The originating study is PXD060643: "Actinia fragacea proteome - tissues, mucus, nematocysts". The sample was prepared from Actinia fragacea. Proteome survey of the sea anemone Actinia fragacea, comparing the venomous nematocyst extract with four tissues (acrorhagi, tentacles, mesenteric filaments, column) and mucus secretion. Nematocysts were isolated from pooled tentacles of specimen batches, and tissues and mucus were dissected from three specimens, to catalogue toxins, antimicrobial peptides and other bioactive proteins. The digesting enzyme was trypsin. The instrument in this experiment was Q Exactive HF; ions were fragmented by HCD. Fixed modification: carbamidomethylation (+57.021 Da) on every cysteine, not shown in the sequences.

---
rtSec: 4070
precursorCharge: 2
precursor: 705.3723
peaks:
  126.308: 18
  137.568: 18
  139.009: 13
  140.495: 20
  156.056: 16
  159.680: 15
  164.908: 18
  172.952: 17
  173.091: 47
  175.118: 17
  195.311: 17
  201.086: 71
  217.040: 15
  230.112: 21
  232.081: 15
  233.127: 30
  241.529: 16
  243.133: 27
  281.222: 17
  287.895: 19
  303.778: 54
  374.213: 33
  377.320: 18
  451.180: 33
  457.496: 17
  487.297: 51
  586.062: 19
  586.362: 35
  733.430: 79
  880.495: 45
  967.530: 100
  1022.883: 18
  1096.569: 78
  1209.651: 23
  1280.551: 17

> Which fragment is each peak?
* 967.53 = y9
* 733.43 = y7
* 1096.57 = y10
* 201.09 = b2
* 487.30 = y5
* 173.09 = a2
* 880.50 = y8
* 586.36 = y6
* 374.21 = y4
* 243.13 = internal EI
* 1209.65 = y11
* 175.12 = y1

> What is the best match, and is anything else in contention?
AEIESFFVLGAAR
Reliability: 99%

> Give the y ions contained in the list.
y1, y4, y5, y6, y7, y8, y9, y10 and y11.

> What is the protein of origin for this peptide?
Uncharacterized protein LOC116296688 (LOC116296688, A0A6P8HZ90, Actinia tenebrosa), residues 701 to 713 (not unique: other genes encoding it, 2).